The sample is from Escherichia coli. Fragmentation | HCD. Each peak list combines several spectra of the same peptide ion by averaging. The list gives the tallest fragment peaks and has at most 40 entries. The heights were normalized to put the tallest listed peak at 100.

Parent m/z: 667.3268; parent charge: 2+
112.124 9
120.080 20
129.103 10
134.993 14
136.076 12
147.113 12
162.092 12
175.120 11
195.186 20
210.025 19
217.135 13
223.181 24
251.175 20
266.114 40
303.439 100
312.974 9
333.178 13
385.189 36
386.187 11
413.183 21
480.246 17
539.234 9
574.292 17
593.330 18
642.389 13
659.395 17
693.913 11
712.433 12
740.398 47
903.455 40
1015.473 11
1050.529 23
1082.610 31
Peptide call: EGPFYFLFADK
How sure: 99%
Other contenders: none
Modified residues: none
Chemical formula: C67H88N12O17
Residues whose order the peaks leave open: E1-G2, A9-D10
Fragment annotation:
112.124 9 none
120.080 20 imm(F)
129.103 10 y1-18
134.993 14 none
136.076 12 imm(Y)
147.113 12 y1
162.092 12 none
175.120 11 none
195.186 20 none
210.025 19 none
217.135 13 none
223.181 24 none
251.175 20 none
266.114 40 b3-18
303.439 100 none
312.974 9 none
333.178 13 y3
385.189 36 none
386.187 11 none
413.183 21 b4-18
480.246 17 y4
539.234 9 none
574.292 17 y9^2
593.330 18 y5
642.389 13 none
659.395 17 none
693.913 11 none
712.433 12 none
740.398 47 y6
903.455 40 y7
1015.473 11 none
1050.529 23 y8
1082.610 31 none